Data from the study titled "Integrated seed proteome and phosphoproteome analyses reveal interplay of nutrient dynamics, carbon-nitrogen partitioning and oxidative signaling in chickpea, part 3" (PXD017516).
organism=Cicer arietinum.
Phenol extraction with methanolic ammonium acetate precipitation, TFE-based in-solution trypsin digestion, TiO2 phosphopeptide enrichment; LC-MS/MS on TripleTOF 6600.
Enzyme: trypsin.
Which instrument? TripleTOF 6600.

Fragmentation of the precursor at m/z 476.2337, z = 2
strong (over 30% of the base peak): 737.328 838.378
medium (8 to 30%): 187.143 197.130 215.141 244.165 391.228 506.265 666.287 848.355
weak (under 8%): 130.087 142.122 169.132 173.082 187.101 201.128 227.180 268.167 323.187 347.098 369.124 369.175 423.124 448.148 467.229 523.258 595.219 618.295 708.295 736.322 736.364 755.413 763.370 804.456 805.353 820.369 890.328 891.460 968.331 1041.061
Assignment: ITAC[Carbamidomethyl]DFPK (confidence 0.99)
Calculated mass: 950.4532 Da; Precursor error: -0.3 ppm; Cleavages seen: 7 of 7; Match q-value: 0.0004; Protein match: Probable polygalacturonase (LOC101490024, A0A1S2XS85); Residues: 453-460; Organism: Cicer arietinum; Precursor neutral mass: 950.453 Da
Interpreted peaks: 244.165 is y2 +PK | 391.228 is y3 +F | 506.265 is y4 +D | 666.287 is y5 +C[Carbamidomethyl] | 737.328 is y6 +A | 369.175 is y6++ | 838.378 is y7 +T | 215.141 is b2 +IT | 708.295 is b6 | 805.353 is b7 +P | 130.087 is y1-NH3 | 820.369 is y7-H2O | 197.130 is b2-H2O | 268.167 is b3-H2O | 187.143 is a2 | 467.229 is p-H2O++ | 448.148 is internal TAC[Carbamidomethyl]D